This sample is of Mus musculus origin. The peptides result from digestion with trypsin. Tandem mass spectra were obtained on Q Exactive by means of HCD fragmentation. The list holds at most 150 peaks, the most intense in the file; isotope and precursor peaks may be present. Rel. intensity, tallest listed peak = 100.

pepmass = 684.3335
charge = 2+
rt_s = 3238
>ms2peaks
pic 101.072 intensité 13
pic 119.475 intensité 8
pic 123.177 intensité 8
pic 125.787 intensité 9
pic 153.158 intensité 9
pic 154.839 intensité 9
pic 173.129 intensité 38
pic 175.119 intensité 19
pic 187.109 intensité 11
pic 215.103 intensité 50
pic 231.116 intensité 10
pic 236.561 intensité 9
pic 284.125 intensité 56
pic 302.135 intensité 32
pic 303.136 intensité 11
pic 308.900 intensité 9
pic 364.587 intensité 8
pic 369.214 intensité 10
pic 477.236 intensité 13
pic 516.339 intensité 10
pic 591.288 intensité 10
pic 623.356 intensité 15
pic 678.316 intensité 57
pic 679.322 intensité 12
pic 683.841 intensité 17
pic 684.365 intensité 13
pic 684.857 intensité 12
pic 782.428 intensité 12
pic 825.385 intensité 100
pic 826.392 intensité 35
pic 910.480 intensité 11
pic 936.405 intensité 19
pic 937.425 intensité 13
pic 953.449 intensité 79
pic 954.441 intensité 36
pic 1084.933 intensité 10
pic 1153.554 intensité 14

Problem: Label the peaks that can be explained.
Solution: y1+ = 175.119 | y4+ = 477.236 | y5+ = 591.288 | y6+ = 678.316 | y7+ = 825.385 | y8+ = 953.449 | y10+ = 1153.554 | b2+ = 215.103 | b3+ = 302.135 | y8-NH3+ = 936.405 | b3-H2O+ = 284.125 | a2+ = 187.109 | Q immonium = 101.072 | b3+ 13C = 303.136 | y6+ 13C = 679.322 | y7+ 13C = 826.392

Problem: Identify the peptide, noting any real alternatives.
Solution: VDSIQFSNTSNR
Est. probability: 0.99

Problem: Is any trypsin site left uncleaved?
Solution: Missed sites: 0.

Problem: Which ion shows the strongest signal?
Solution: The peak at m/z 825.385 is the ion y7+, which here means the last 7 residues (FSNTSNR), charge 1+.

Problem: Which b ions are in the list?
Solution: b2 and b3.